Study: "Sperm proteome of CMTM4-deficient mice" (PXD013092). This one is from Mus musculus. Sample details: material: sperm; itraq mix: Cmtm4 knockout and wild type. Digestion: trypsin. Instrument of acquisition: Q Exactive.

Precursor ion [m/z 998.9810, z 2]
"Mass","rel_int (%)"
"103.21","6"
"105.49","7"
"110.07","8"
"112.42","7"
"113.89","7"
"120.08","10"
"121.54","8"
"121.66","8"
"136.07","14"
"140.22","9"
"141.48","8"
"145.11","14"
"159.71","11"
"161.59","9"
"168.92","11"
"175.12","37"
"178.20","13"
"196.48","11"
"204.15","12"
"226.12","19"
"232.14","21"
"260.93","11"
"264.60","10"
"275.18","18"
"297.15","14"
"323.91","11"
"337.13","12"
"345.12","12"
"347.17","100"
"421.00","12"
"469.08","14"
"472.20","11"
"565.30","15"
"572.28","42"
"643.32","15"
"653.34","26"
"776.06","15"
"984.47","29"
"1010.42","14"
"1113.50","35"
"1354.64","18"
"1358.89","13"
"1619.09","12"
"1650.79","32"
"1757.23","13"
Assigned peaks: 136.07 imm(Y), 145.11 tag ion, 175.12 y1, 204.15 a1, 226.12 internal-PQ, 232.14 b1, 297.15 internal-PQA, 347.17 b2, 572.28 b4, 643.32 b5, 653.34 y5, 984.47 y8, 1113.50 y9, 1354.64 y11, 1650.79 y14
Putative IDs: {"(+144.10)-SDPQAQLEAMEMYLAR": 0.99}
Modified residues: an iTRAQ 4-plex tag on the N-terminus; Intensity explained: 57%; Bonds covered: 8 of 15; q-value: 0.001; Source protein: Folylpolyglutamate synthase, mitochondrial (Fpgs, P48760); Position in protein: 70-85; Organism: Mus musculus; Precursor neutral mass: 1995.947 Da